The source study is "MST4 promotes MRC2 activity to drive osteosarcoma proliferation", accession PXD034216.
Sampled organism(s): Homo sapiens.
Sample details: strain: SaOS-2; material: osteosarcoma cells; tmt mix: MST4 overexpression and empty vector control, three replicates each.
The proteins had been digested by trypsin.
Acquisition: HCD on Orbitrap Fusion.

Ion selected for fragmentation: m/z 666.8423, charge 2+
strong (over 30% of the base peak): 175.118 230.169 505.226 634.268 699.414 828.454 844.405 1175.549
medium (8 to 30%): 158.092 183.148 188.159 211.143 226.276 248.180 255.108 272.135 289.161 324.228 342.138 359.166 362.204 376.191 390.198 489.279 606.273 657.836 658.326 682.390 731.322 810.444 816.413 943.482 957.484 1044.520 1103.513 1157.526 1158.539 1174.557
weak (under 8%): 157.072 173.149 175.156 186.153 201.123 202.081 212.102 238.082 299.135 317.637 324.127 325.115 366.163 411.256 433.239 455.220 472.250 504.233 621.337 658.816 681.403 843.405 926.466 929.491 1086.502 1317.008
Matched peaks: 175.12 is y1 +R; 289.16 is y2 +N; 376.19 is y3 +S; 489.28 is y4 +L; 699.41 is y6 +PI; 828.45 is y7 +E; 943.48 is y8 +D; 390.20 is b1 +[TMT6plex]-C[Carbamidomethyl]; 505.23 is b2 +D; 634.27 is b3 +E; 731.32 is b4 +P; 844.41 is b5 +I; 957.48 is b6 +L; 1044.52 is b7 +S; 158.09 is y1-NH3; 272.14 is y2-NH3; 359.17 is y3-NH3; 681.40 is y6-H2O; 682.39 is y6-NH3; 810.44 is y7-H2O; 362.20 is a1; 606.27 is a3; 816.41 is a5; 929.49 is a6; 657.84 is precursor-H2O++; 658.33 is precursor-NH3++; 183.15 is int. PI-CO; 201.12 is int. LS; 202.08 is int. SN; 211.14 is int. PI; 324.23 is int. PIL; 411.26 is int. PILS; 230.17 is cleaved tag
Rank 1: [TMT6plex]-C[Carbamidomethyl]DEPILSNR
Chance of being right: 0.99
Also possible: none
Mods: a TMT 6/10/11-plex tag on the N-terminus and carbamidomethylation on C1 | Elemental formula: C52[13C]4H94N15[15N]O19S | Calculated monoisotopic mass: 1331.6706 Da | Mass error: -0.4 ppm | Share of listed intensity explained: 74% | Protein: Phosphatidylethanolamine-binding protein 1 (PEBP1, P30086) | Protein's organism: Homo sapiens | Residues the ladder does not order: none